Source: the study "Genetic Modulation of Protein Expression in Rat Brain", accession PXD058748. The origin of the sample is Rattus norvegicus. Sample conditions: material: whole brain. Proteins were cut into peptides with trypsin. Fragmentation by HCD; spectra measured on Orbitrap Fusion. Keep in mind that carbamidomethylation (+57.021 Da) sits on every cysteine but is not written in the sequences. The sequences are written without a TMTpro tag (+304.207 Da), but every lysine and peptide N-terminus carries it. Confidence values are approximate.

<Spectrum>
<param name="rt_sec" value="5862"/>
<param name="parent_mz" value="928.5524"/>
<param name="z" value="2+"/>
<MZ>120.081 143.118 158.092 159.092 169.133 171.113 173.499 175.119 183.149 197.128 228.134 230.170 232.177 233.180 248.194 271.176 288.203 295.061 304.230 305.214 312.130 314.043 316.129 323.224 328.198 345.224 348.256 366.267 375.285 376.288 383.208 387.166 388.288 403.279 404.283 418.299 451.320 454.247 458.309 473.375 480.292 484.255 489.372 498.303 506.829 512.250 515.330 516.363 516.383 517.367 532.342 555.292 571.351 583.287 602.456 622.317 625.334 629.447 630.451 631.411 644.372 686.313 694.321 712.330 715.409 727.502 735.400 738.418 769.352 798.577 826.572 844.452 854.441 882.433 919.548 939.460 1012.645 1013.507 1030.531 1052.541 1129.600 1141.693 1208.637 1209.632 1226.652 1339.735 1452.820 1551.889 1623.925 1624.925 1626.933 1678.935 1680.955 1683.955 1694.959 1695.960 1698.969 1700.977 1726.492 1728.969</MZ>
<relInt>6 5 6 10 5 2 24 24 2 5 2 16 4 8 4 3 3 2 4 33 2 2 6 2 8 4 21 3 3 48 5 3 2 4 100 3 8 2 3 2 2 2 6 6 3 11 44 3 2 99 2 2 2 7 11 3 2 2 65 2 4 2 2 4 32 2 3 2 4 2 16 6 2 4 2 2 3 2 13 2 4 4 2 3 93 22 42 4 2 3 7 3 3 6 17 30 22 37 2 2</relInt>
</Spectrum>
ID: VLLPVWEAEGLGLR
Estimated confidence: 99%
Calculated mass: 1855.0892 Da | Explained intensity: 72% | Protein: E3 ubiquitin-protein ligase HECTD3 (Hectd3, F1LVZ9) | Location: 61-74 | Protein's organism: Rattus norvegicus | Precursor neutral mass: 1855.090 Da | Order not fixed by the main ion series: none
Assigned peaks: y(1) at 175.119, y(2) at 288.203, y(3) at 345.224, y(4) at 458.309, y(5) at 515.330, y(6) at 644.372, y(7) at 715.409, y(8) at 844.452, y(9) at 1030.531, y(10) at 1129.600, y(11) at 1226.652, y(12) at 1339.735, y(13) at 1452.820, b(1) at 404.283, b(2) at 517.367, b(3) at 630.451, b(4) at 727.502, b(5) at 826.572, b(6) at 1012.645, b(7) at 1141.693, y(1)-NH3 at 158.092, y(2)-NH3 at 271.176, y(3)-NH3 at 328.198, y(5)-NH3 at 498.303, y(9)-NH3 at 1013.507, y(11)-H2O at 1208.637, y(11)-NH3 at 1209.632, a(1) at 376.288, a(2) at 489.372, a(3) at 602.456, a(5) at 798.577, prec-H2O++ at 919.548, GL-CO internal at 143.118, PV-CO internal at 169.133, GL internal at 171.113, PV internal at 197.128, GLG internal at 228.134, WE internal at 316.129, PVW internal at 383.208, WEA internal at 387.166, PVWE internal at 512.250, PVWEA internal at 583.287, PVWEAE internal at 712.330, W immonium at 159.092, cleaved tag at 305.214